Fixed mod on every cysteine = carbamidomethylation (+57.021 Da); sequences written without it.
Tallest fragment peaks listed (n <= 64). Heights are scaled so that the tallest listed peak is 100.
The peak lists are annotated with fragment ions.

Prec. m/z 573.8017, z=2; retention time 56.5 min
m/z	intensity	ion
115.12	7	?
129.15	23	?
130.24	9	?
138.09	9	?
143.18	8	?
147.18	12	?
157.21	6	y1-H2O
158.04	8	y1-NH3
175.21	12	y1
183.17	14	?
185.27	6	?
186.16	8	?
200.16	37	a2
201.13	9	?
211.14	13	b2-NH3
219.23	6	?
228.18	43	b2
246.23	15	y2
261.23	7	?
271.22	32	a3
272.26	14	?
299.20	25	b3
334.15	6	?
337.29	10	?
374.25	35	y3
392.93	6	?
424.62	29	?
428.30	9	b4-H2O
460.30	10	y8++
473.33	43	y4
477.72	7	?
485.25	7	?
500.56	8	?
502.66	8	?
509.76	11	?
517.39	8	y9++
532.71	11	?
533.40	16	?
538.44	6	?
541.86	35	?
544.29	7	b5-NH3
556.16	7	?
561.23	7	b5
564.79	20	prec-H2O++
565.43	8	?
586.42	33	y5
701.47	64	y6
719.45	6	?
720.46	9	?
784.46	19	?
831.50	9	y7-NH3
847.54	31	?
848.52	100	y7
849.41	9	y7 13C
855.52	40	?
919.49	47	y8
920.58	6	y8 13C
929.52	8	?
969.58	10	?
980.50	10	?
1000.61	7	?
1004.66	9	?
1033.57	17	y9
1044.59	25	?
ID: INAM[+15.9949]DLVQAR, probability 0.99
Calculated monoisotopic mass: 1145.5863 Da; Explained intensity: 56%; From protein: Uncharacterized protein (SPN3US_0030, G5DEC3); Protein positions: 310-319; Precursor neutral mass: 1145.589 Da; Order not shown by the fragments: none

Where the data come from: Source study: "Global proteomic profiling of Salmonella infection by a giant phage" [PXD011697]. The sample was sourced from Salmonella phage SPN3US. Conditions of this sample: material: cells; medium: M9CA medium with glucose. The protease here was trypsin. The data come from Orbitrap Fusion Lumos. Fragment masses are of low resolution, good to about 0.5 m/z.